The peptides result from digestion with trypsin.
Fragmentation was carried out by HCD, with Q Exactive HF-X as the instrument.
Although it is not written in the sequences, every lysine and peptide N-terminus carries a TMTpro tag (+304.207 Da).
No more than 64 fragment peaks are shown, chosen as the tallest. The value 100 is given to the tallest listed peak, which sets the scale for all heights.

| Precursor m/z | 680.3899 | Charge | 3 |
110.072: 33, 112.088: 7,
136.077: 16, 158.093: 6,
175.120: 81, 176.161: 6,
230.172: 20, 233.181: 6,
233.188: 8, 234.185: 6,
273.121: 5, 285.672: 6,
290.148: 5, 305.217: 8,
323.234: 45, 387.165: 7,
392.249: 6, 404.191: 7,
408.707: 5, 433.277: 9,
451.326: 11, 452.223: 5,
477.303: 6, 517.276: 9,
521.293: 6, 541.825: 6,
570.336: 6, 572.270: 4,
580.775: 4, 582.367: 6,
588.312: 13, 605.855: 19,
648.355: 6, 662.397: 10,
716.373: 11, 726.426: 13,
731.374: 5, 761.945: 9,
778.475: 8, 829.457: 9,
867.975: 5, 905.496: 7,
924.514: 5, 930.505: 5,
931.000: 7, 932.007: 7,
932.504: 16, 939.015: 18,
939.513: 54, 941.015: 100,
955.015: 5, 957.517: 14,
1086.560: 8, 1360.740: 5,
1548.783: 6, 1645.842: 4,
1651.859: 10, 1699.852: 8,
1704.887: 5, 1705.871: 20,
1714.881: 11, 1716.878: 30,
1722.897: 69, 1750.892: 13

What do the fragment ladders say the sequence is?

Given a precursor m/z of 680.3899 and a charge of 3+, the neutral mass equals 2038.148 Da.

y-ion series, C-terminus onward, starting at 19.018 (water plus a proton):
y1 175.120: +156.102 = R
y2 290.148: +115.028 = D
y3 404.191: +114.043 = N
y4 517.276: +113.085 = L/I
y5 588.312: +71.036 = A
y6 716.373: +128.061 = Q
y7 829.457: +113.084 = L/I
y8 957.517: +128.060 = Q
y9 1086.560: +129.043 = E
Final y -> MH+: 952.60 = a stretch that the mass alone does not identify

b ladder, starting at 1.007 for a proton, read from the N-terminus:
b1 392.249: +391.242 = S with the terminal +304.21
b2 521.293: +129.044 = E

From b 521.293, y 1086.560 and the neutral mass: 432.31 = K(+304.21)

matched_peptide = SEKEQLQALNDR; calculated_mass = 2038.130 Da. Caveat: nothing in these steps tells L from I.

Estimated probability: 99%
Peak identities: [(112.088, "R-NH3 immonium"), (158.093, "y1-NH3"), (175.120, "y1"), (273.121, "y2-NH3"), (290.148, "y2"), (305.217, "tag ion"), (387.165, "y3-NH3"), (392.249, "b1"), (404.191, "y3"), (477.303, "b3 2+"), (517.276, "y4"), (521.293, "b2"), (541.825, "b4 2+"), (588.312, "y5"), (605.855, "b5 2+"), (662.397, "b6 2+"), (716.373, "y6"), (726.426, "b7 2+"), (761.945, "b8 2+"), (829.457, "y7"), (924.514, "b11-NH3 2+"), (939.513, "y8-H2O"), (957.517, "y8"), (1086.560, "y9")]